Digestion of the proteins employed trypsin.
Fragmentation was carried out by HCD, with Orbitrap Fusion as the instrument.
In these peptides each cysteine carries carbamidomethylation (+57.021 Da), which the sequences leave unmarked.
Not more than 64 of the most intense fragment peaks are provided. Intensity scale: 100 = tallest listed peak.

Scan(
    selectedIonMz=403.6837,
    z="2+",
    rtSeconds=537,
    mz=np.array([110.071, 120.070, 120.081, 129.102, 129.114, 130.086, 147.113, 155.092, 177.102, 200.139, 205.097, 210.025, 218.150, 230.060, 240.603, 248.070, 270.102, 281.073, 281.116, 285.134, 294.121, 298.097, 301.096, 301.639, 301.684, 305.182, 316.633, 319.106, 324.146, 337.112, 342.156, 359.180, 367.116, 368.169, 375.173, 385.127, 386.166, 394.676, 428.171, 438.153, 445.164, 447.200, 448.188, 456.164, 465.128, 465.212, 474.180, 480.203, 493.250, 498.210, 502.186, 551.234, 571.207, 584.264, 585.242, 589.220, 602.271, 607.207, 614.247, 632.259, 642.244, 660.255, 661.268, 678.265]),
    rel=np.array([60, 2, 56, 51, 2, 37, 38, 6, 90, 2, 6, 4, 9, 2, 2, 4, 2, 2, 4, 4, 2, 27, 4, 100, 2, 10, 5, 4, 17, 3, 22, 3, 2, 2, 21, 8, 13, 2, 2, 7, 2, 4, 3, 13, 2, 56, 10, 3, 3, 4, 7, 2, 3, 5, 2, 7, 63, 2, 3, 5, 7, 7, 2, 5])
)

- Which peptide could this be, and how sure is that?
  GFHCSAK
Estimated probability: 99%

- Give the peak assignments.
  110.071 [imm H], 120.081 [imm F], 129.102 [y1-18], 130.086 [y1-17], 147.113 [y1], 177.102 [a2], 200.139 [y2-18], 205.097 [b2], 218.150 [y2], 230.060 [int CS-18], 248.070 [int CS], 270.102 [int HC-28], 285.134 [int FH], 298.097 [int HC], 301.096 [int CSA-18], 301.639 [y5^2], 305.182 [y3], 319.106 [int CSA], 324.146 [b3-18], 342.156 [b3], 367.116 [int HCS-18], 375.173 [y6^2], 385.127 [int HCS], 394.676 [precursor-18^2], 445.164 [int FHC], 447.200 [y4-18], 448.188 [y4-17], 456.164 [int HCSA], 465.212 [y4], 502.186 [b4], 571.207 [b5-18], 584.264 [y5-18], 585.242 [y5-17], 589.220 [b5], 602.271 [y5], 632.259 [a6], 642.244 [b6-18], 660.255 [b6]

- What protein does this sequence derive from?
  Progranulin (Grn, P23785), residues 557 to 563.

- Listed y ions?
  y1, y2, y3, y4, y5 and y6.

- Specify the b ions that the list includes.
  b2, b3, b4, b5 and b6.

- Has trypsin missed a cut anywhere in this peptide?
  No site was missed.